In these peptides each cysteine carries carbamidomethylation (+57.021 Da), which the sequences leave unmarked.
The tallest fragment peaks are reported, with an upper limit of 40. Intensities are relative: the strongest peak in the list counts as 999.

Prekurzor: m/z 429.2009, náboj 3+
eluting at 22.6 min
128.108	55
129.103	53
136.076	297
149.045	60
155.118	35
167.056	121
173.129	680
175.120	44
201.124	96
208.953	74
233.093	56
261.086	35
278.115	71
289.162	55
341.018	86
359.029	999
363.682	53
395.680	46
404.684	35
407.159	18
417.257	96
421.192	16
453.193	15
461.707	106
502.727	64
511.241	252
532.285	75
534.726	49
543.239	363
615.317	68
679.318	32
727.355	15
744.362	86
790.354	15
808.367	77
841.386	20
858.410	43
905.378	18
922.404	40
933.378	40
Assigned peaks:
175.120: y1
289.162: y2
417.257: y3
532.285: y4
679.318: y5
808.367: y6
404.684: y6 2+
922.404: y7
461.707: y7 2+
543.239: y8 2+
201.124: b2
615.317: y5-CH4SO
744.362: y6-CH4SO
790.354: y6-H2O
395.680: y6-H2O 2+
858.410: y7-CH4SO
905.378: y7-NH3
453.193: y7-NH3 2+
511.241: y8-CH4SO 2+
534.726: y8-NH3 2+
173.129: a2
278.115: internal YN
407.159: internal YNE
136.076: imm. Y
Ranked matches: {"TVYNEM[+15.9949]DKNR": 0.99}
Precursor error: +3.1 ppm
Explained intensity: 60%
Cleavages seen: 8 of 9
From protein: Endothelin-1 receptor (EDNRA, P25101)
Taxon: Homo sapiens
Precursor neutral mass: 1284.581 Da

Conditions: The sample was taken from Homo sapiens. For digestion, trypsin was used. Ion dissociation was performed by HCD.